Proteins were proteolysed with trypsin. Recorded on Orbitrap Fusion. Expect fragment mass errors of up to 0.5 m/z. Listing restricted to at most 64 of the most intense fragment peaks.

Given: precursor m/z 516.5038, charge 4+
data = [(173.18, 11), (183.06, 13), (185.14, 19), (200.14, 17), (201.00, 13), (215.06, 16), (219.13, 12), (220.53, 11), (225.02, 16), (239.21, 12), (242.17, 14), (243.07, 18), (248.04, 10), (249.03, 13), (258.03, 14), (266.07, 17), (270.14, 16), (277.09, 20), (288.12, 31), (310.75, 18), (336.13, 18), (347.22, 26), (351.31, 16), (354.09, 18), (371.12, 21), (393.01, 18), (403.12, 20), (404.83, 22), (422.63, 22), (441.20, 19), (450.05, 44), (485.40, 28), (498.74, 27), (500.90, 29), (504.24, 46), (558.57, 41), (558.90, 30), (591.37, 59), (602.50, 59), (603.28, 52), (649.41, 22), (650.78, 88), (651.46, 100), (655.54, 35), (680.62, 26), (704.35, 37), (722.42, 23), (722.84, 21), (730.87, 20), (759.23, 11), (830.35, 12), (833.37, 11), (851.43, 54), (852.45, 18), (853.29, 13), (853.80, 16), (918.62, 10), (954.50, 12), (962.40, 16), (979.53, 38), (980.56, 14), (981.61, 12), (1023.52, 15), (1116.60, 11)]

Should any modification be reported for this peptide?
Yes, modified as follows: oxidation on M4 and carbamidomethylation on C6.

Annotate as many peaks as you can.
347.22,y3
591.37,y5
704.35,y6
851.43,y7
979.53,y8
1116.60,y9
558.57,y9^2
602.50,y10^2
650.78,y11^2
730.87,y12^2
853.80,y14^2
918.62,y15^2
655.54,y16^3
504.24,b4
680.62,b11^2
242.17,y2-H2O
200.14,a2
852.45,y7+i
980.56,y8+i

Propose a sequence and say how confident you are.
{"VKEM(ox)VC(cam)PSHQFLEDSIK": "99%"}

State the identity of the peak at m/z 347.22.
At m/z 347.22: y3, corresponding to the last 3 residues (SIK), charge 1+.

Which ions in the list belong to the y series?
y3, y5, y6, y7, y8, y9, y10, y11, y12, y14, y15 and y16.

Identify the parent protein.
Inactive TPR repeat-containing thioredoxin TTL3 (TTL3, Q9SIN1), residues 671 to 687 (shared; other genes: 2).

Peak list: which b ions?
b4 and b11.